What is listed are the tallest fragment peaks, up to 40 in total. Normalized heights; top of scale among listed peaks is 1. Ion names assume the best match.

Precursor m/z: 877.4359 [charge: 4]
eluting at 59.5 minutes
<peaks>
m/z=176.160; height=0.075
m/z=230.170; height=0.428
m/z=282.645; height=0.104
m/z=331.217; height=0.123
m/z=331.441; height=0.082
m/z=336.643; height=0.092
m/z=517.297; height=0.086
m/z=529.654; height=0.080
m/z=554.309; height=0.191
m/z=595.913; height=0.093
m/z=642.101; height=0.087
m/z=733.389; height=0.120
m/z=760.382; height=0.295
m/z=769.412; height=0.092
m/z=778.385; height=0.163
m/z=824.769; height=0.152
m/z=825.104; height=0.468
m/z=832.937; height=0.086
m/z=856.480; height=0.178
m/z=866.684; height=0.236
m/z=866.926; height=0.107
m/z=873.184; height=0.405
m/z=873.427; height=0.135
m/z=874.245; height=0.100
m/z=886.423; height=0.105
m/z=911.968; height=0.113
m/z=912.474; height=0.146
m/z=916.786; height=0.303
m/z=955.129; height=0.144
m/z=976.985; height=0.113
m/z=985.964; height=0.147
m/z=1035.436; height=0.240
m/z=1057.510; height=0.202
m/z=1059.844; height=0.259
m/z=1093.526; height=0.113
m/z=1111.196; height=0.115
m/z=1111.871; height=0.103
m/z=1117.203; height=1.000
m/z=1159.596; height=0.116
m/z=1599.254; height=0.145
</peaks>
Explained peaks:
- tag ion, 230.170
- precursor-17^4, 873.184
- b4, 760.382
- b6, 1035.436
- y8^2, 554.309
- b8^2, 778.385
- y19^3, 824.769
- b12^2, 985.964
- y16^2+i, 912.474
- precursor-17^4+i, 873.427
- b1, 331.217
- y12^2, 733.389
- y16^2, 911.968
- b10^2, 886.423
- y14^2, 832.937
- b2, 517.297
Suggested sequence: (+229.16)-TWQDC(+57.02)DYK(+229.16)ESAQAATGEC(+57.02)SATVGK(+229.16)R
Reliability: strong
Mods: a TMT 6/10/11-plex tag on the N-terminus, carbamidomethylation on C5, a TMT 6/10/11-plex tag on K8, carbamidomethylation on C18 and a TMT 6/10/11-plex tag on K24
Chemical formula: C139[13C]12H239N38[15N]3O50S2
Calculated mass: 3505.7175 Da
Taxon: Felis catus
Measured neutral mass: 3505.714 Da

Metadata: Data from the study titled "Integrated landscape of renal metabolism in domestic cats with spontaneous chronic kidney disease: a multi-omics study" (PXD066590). The sample is from Felis catus. Recorded for this sample: material: kidney medulla. The protein sample was treated with trypsin for digestion. Spectra from Orbitrap Fusion Lumos.